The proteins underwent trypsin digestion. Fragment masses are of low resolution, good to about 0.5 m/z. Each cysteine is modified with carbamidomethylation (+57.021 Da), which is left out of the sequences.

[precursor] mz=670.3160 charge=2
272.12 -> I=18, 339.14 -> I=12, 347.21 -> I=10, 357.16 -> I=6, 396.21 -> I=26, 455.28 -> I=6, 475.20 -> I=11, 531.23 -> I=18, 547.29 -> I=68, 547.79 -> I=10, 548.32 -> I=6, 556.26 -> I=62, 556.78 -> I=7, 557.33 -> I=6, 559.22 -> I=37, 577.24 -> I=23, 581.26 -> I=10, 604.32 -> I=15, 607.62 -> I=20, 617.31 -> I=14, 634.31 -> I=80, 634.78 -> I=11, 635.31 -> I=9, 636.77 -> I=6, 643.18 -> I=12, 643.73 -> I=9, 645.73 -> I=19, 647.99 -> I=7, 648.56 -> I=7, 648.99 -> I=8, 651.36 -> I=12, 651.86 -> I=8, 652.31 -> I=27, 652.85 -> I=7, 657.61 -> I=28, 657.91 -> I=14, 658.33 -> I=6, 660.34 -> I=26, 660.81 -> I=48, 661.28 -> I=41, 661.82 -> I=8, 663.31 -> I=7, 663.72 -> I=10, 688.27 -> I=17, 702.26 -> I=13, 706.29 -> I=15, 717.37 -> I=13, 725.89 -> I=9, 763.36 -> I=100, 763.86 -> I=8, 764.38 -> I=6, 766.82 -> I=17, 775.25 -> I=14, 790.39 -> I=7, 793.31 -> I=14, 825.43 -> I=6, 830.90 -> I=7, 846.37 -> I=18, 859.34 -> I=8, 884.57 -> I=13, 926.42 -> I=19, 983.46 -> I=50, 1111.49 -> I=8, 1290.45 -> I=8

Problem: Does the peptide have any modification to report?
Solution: No, nothing to report.

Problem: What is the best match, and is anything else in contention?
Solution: EVQGYESPQFR, 0.99

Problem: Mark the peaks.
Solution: 547.29 is y4, 634.31 is y5 +S, 763.36 is y6 +E, 926.42 is y7 +Y, 983.46 is y8 +G, 1111.49 is y9 +Q, 556.26 is y9++, 357.16 is b3 +EVQ, 577.24 is b5 +GY, 706.29 is b6 +E, 793.31 is b7 +S, 617.31 is y5-NH3, 339.14 is b3-H2O, 396.21 is b4-H2O, 559.22 is b5-H2O, 688.27 is b6-H2O, 775.25 is b7-H2O, 661.28 is precursor-H2O++

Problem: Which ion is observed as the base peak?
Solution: It is y6 at m/z 763.36: the last 6 residues (ESPQFR), charge 1+.

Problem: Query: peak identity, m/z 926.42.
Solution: m/z 926.42 corresponds to y7, i.e. the last 7 residues (YESPQFR), charge 1+.

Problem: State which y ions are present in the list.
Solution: y4, y5, y6, y7, y8 and y9.

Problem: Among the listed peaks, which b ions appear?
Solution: b3, b5, b6 and b7.